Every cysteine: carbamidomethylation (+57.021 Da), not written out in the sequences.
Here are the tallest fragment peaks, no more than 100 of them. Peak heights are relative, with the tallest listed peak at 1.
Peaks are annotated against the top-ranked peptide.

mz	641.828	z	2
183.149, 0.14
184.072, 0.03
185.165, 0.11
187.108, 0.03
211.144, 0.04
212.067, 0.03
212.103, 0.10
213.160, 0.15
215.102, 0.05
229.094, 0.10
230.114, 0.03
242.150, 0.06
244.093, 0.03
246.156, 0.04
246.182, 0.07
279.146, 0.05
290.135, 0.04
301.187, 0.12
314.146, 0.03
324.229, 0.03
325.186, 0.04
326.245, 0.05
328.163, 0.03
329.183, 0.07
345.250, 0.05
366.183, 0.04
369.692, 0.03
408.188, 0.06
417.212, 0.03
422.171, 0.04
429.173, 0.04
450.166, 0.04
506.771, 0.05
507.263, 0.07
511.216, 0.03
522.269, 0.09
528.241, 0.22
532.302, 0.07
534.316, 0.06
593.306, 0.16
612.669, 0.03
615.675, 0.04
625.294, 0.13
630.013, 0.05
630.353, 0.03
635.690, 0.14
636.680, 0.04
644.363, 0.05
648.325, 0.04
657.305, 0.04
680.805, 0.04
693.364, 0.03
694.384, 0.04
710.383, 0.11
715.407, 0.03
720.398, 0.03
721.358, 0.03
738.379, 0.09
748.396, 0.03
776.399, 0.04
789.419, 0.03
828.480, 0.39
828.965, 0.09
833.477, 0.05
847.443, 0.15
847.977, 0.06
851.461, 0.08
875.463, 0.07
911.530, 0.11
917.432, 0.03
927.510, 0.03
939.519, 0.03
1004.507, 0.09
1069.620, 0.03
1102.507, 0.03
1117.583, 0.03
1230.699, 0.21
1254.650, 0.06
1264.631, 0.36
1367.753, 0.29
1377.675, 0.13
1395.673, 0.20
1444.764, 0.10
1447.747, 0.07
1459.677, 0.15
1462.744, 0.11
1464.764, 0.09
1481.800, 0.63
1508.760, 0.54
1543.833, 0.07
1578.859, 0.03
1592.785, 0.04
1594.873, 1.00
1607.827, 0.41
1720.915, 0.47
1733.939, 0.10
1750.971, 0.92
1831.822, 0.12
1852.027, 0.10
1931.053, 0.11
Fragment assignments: y3 = 422.171, y6 = 776.399, y7 = 875.463, y8 = 1004.507, y9 = 1117.583, b2 = 279.146, b3 = 408.188, b4 = 507.263, b6 = 748.396
Match: (+27.99)-HLEVQLLCDK, probability 0.30

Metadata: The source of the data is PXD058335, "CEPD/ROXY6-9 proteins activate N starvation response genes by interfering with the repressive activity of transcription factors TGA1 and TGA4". Species of origin: Arabidopsis thaliana. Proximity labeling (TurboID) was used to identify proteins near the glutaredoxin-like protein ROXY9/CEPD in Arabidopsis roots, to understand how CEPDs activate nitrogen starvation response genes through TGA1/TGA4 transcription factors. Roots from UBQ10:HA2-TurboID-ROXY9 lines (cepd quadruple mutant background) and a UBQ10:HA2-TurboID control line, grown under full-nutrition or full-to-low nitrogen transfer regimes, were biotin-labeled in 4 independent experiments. Protease for the digest: trypsin. The measurements were made on Q Exactive HF. The software merged each recognised isotope cluster into one peak at charge 1.